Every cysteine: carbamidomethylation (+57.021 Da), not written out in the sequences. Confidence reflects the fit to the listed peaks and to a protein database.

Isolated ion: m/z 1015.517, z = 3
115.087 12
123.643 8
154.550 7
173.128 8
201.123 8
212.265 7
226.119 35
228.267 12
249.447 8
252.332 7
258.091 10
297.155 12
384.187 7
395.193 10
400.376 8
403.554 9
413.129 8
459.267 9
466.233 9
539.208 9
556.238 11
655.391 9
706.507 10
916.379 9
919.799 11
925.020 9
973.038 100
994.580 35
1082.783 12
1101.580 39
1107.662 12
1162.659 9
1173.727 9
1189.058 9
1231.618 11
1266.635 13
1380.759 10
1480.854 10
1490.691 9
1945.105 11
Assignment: SLSPQAGSDPCPPEAAVCLLGGPKPVNLGR
Estimated confidence: 0.90
Modified residues: only the fixed ones
Monoisotopic mass: 3043.5219 Da
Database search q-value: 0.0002
Stretches of unproven order: S1-L2, P4-Q5, A6-D9, P10-C11, P12-L19, G21-K24, P25-V26, N27-R30
Labelled peaks:
m/z 973.038: y19++
m/z 1101.580: y21++
m/z 226.119: int(PQ)
m/z 994.580: y10
m/z 1266.635: y25++
m/z 1107.662: y11
m/z 297.155: int(PQA)
m/z 556.238: int(PQAGSD)
m/z 919.799: y27+++
m/z 258.091: int(PC)
m/z 395.193: int(PPEA)
m/z 655.391: y6
m/z 459.267: y4
m/z 466.233: int(PPEAA)
m/z 201.123: b2
m/z 173.128: a2
m/z 384.187: int(SPQA)

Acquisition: For digestion, trypsin was used. MS/MS acquired on Q Exactive.